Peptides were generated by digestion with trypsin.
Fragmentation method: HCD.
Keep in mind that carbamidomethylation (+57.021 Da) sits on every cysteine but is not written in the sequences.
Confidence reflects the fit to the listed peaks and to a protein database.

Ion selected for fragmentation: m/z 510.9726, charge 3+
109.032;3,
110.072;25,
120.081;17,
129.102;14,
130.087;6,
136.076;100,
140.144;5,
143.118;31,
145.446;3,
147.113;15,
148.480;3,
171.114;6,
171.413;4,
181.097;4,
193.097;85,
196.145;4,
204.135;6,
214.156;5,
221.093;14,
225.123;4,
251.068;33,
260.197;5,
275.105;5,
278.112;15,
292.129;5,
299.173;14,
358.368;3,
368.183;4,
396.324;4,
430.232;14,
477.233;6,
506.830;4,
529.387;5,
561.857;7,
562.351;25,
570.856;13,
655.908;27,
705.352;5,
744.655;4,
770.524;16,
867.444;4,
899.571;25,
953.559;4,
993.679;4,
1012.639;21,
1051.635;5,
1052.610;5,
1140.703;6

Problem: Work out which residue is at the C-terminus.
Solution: Lysine, written K.

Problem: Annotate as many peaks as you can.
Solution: 147.113: y1 +K; 260.197: y2 +L; 529.387: y4 +RI; 770.524: y6 +QI; 899.571: y7 +E; 1012.639: y8 +I; 506.830: y8^2; 1140.703: y9 +Q; 570.856: y9^2; 655.908: y11^2 +GI; 221.093: b2 +GY; 278.112: b3 +G; 129.102: y1-H2O; 130.087: y1-NH3; 561.857: y9-H2O^2; 562.351: y9-NH3^2; 193.097: a2; 143.118: GI-CO internal; 171.114: GI internal; 299.173: GIQ internal; 136.076: imm(Y)

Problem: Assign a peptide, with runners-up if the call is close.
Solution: GYGIQIEQIRILK
Match confidence: 0.99